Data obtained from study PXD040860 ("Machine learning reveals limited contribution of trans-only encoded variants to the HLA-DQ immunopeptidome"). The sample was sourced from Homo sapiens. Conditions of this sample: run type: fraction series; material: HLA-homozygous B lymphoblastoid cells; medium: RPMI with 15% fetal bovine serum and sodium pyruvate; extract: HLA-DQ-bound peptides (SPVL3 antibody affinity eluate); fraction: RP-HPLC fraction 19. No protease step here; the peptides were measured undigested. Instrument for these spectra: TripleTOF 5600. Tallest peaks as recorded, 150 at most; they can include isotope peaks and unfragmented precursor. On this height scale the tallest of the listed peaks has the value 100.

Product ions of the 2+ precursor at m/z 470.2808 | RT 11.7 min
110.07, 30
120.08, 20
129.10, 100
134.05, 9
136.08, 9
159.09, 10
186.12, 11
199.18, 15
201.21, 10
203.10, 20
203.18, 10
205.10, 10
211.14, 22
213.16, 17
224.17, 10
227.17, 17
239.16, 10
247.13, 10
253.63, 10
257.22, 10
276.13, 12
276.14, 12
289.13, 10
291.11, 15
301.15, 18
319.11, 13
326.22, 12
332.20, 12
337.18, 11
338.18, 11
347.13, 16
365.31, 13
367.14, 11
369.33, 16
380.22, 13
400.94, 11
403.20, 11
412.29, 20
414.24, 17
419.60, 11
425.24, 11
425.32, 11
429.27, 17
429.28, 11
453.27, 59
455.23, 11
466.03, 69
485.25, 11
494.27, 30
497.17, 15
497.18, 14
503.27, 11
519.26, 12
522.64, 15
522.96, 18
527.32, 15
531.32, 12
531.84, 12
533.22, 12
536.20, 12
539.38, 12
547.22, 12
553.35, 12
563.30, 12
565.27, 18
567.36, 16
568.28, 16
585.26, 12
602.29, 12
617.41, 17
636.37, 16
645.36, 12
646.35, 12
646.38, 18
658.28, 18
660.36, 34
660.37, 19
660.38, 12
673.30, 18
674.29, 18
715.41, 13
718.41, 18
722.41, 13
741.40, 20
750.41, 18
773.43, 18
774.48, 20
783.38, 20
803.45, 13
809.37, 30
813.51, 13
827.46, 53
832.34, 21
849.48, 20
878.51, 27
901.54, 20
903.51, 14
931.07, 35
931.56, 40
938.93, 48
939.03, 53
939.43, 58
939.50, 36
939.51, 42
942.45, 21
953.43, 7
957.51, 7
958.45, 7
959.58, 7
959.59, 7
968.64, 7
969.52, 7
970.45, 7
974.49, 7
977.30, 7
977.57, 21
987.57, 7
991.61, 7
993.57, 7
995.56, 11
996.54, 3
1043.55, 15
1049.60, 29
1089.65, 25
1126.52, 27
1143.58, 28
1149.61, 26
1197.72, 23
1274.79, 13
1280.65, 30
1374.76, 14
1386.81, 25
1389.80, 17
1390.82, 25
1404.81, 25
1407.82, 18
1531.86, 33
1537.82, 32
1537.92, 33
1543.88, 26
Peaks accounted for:
m/z 186.12: b2
Best match: KGAAPAAAAAAA-[Amidated]
Probability: 60%
Measured neutral mass: 938.547 Da